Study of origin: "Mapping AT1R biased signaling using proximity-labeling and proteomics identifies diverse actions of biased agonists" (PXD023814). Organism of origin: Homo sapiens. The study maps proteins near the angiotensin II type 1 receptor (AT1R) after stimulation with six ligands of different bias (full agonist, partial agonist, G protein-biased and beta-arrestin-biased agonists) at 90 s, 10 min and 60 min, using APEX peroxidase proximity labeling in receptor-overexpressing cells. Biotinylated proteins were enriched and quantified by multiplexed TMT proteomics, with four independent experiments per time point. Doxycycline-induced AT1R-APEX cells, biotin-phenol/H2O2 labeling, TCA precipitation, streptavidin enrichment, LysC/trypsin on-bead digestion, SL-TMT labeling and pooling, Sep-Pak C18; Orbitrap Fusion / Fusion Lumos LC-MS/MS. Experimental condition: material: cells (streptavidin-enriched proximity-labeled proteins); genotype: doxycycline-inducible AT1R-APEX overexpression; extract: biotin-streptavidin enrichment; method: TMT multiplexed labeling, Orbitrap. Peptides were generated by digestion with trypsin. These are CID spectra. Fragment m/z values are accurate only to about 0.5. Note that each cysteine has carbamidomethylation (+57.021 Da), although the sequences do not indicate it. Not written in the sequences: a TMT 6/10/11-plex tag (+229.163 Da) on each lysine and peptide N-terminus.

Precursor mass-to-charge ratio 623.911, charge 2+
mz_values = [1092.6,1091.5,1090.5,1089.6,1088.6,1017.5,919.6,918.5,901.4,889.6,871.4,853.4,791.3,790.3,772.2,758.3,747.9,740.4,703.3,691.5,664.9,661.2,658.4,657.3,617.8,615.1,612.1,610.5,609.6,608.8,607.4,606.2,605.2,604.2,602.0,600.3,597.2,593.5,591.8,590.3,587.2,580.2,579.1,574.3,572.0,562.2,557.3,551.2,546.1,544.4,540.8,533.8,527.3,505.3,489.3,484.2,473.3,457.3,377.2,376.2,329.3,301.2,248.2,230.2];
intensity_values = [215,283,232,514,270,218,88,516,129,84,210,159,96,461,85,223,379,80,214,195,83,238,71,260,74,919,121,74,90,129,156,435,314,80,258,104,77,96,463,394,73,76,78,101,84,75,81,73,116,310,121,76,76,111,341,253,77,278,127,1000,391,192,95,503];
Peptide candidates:
1) VQSLTIK | very strong, 99%
Matched intensity: 46%
Species: Homo sapiens
Precursor neutral mass: 1245.807 Da
Fragment assignments:
301.2  a1
329.3  b1
376.2  y1
377.2  y1 iso1
457.3  b2
489.3  y2
527.3  b3-17
544.4  b3
590.3  y3
615.1  prec-18^2+
657.3  b4
658.4  b4 iso1
703.3  y4
740.4  b5-18
758.3  b5
790.3  y5
791.3  y5 iso1
853.4  b6-18
871.4  b6
918.5  y6
919.6  y6 iso1